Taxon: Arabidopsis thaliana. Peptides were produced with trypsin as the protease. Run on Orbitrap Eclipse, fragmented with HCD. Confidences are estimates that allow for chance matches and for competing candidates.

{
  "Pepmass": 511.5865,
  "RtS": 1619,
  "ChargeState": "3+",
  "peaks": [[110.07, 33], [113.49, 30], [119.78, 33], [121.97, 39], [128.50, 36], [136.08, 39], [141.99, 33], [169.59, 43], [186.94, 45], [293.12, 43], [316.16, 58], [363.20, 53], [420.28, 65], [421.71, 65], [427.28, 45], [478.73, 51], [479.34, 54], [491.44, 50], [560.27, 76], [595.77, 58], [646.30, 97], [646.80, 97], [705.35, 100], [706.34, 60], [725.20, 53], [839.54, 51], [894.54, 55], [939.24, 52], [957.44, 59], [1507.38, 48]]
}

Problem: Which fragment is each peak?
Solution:
  363.20 y3
  705.35 y6
  421.71 y7^2+
  478.73 y8^2+
  560.27 y9^2+
  646.30 y11^2+
  110.07 immonium H
  136.08 immonium Y
  646.80 y11^2+ isotope

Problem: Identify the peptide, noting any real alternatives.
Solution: {"AGLTAYNHNLDTSR": 0.99}

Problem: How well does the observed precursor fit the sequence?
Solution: Calc. m/z 511.5866, error -0.2 ppm.